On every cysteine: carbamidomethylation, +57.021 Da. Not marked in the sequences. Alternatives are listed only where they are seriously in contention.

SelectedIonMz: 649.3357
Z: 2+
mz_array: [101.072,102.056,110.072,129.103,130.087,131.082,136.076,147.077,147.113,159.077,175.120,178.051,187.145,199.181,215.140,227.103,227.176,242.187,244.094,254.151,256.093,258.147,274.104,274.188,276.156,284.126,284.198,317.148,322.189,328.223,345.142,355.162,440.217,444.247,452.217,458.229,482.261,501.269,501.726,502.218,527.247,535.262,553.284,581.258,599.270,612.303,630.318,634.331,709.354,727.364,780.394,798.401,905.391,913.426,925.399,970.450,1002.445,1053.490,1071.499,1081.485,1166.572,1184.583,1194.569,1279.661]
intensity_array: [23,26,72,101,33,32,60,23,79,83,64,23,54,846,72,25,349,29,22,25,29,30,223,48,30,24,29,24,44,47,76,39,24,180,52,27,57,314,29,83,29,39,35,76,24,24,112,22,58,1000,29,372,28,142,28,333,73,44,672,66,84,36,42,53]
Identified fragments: 147.113 y1 +K; 276.156 y2 +E; 444.247 y4 +PA; 501.269 y5 +G; 630.318 y6 +E; 727.364 y7 +P; 798.401 y8 +A; 913.426 y9 +D; 970.450 y10 +G; 1071.499 y11 +T; 1184.583 y12 +L; 227.176 b2 +LL; 328.223 b3 +T; 129.103 y1-H2O; 130.087 y1-NH3; 258.147 y2-H2O; 612.303 y6-H2O; 709.354 y7-H2O; 780.394 y8-H2O; 1053.490 y11-H2O; 527.247 y11-H2O++; 1166.572 y12-H2O; 482.261 b5-H2O; 199.181 a2; 131.082 internal TG-CO; 159.077 internal TG; 187.145 internal LT-CO; 215.140 internal LT; 227.103 internal PE; 244.094 internal GDA; 256.093 internal TGD-H2O; 274.104 internal TGD; 284.126 internal DAP; 345.142 internal TGDA; 355.162 internal APEG; 452.217 internal PEGPA; 581.258 internal PEGPAE; 102.056 imm(E)
Peptide call: LLTGDAPEGPAEK, probability 99%
Modified residues: none | Elemental formula: C56H92N14O21 | Precursor error: +0.5 ppm | Share of listed intensity explained: 85% | Protein's organism: Streptomyces rimosus | Residues whose order the peaks leave open: P10-A11

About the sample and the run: The biological material was derived from Streptomyces rimosus subsp. rimosus. Sample conditions: material: cells. Digestion: trypsin. What were the spectra measured on? Q Exactive HF. Fragment m/z values are singly charged equivalents where a charge could be assigned, and as recorded otherwise.